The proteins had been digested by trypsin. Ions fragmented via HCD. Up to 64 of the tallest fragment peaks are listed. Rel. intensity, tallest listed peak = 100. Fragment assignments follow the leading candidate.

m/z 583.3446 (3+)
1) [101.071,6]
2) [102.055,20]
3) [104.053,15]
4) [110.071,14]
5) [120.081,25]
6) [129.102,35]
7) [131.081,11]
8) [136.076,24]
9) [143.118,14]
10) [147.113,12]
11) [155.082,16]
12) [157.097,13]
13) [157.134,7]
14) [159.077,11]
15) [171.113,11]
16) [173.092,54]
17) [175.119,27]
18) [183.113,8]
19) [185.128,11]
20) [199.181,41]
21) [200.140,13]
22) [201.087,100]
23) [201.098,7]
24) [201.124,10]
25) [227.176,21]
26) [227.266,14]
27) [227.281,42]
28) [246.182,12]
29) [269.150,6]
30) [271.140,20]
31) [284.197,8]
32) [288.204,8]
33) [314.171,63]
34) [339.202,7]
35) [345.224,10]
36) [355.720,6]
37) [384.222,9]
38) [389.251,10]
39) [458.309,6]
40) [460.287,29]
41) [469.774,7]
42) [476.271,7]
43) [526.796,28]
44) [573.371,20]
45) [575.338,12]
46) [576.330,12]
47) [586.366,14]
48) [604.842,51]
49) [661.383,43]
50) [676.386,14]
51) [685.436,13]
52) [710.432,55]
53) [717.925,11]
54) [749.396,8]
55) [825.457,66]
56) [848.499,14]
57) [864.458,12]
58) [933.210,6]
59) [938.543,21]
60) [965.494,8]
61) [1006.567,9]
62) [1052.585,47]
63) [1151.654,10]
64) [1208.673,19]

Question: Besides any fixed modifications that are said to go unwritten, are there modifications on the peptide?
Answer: None.

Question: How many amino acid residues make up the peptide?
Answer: A total of 16 residues.

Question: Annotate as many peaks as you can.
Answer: {"175.119": "y(1) +R", "288.204": "y(2) +L", "389.251": "y(3) +T", "460.287": "y(4) +A", "573.371": "y(5) +I", "710.432": "y(6) +H", "355.720": "y(6)^2", "825.457": "y(7) +D", "938.543": "y(8) +I", "469.774": "y(8)^2", "1052.585": "y(9) +N", "526.796": "y(9)^2", "1151.654": "y(10) +V", "576.330": "y(10)^2", "1208.673": "y(11) +G", "604.842": "y(11)^2", "661.383": "y(12)^2 +L", "717.925": "y(13)^2 +L", "201.087": "b(2) +AE", "314.171": "b(3) +L", "173.092": "a(2)", "129.102": "int. GV-CO", "143.118": "int. LG-CO", "157.097": "int. GV", "157.134": "int. IA-CO", "171.113": "int. LG", "185.128": "int. IA", "199.181": "int. LL-CO", "227.176": "int. LL", "271.140": "int. GVN", "284.197": "int. LLG", "384.222": "int. LGVN", "102.055": "imm E", "110.071": "imm H"}

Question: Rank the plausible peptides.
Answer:
1. AELLLGVNIDHIATLR - 0.90

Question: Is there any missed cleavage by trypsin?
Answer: The peptide contains none.